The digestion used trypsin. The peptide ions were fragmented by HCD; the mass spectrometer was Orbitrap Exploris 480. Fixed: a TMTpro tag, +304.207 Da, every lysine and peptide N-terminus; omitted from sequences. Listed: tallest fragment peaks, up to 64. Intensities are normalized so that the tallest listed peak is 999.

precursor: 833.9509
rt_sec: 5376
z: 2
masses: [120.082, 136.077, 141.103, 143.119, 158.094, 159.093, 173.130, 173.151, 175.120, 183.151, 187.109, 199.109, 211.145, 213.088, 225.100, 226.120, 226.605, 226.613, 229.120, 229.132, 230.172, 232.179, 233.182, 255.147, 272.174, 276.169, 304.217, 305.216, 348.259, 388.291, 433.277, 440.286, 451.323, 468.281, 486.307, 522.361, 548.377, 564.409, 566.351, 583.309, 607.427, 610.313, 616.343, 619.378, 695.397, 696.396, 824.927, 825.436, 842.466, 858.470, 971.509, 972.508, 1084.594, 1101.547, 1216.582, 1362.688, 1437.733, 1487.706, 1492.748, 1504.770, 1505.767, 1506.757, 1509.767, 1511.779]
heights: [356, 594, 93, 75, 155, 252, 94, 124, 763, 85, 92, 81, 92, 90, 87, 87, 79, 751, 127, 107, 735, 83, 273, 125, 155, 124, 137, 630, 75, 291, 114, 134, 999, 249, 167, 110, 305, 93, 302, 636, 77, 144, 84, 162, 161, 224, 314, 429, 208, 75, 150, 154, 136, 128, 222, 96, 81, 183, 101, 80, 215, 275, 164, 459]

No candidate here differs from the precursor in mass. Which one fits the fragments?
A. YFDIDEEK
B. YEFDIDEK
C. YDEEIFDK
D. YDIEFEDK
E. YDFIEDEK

Candidate D. Matches (b and y ions) = 3 for A, 5 for B, 7 for C, 13 for D and 7 for E.

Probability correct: 99%
Peak assignments:
F immonium	120.082
Y immonium	136.077
cleaved tag	305.216
a1	440.286
y1	451.323
b1	468.281
y2	566.351
b2	583.309
y3	695.397
b3	696.396
b4	825.436
y4	842.466
y5	971.509
b5	972.508
y6	1084.594
b6	1101.547
b7	1216.582